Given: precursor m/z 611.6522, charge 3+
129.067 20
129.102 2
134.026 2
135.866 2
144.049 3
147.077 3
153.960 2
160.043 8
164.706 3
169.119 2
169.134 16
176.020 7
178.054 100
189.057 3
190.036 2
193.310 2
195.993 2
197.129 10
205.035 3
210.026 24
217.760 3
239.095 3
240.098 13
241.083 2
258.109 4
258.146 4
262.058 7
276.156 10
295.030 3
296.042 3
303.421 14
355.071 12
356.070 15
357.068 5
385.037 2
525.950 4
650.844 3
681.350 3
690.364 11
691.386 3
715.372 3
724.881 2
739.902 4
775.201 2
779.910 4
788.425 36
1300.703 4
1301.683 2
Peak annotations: 276.156 (y2), 690.364 (y11 2+), 739.902 (y12 2+), 788.425 (y13 2+), 525.950 (y13 3+), 258.109 (b2), 129.102 (y1-H2O), 258.146 (y2-H2O), 779.910 (y13-NH3 2+), 240.098 (b2-H2O), 241.083 (b2-NH3)
Putative peptide: EQPVVEFREVTKDEK
ID confidence: fairly high, 90%
PTMs: none | Theoretical neutral mass: 1831.9316 Da | Error: +1.7 ppm | Share of listed intensity explained: 24% | Backbone bonds with an ion: 4 of 14 | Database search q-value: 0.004 | From protein: Large ribosomal subunit protein eL13 (Dvir\GJ17923, B4M9F1) | Residues: 159-173 | Stretches of unproven order: E1-Q2, V5-D13, E14-K15

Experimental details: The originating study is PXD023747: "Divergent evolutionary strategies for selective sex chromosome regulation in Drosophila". The sample material stems from Drosophila virilis. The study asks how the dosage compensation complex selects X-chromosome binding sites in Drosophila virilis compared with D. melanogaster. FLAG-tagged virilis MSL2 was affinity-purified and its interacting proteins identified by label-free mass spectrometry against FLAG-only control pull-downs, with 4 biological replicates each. Sample details: treatment: FLAG-only control pull-down; extract: anti-FLAG affinity purification, on-bead tryptic digest. Digest: trypsin. Data were collected with HCD fragmentation on Q Exactive HF.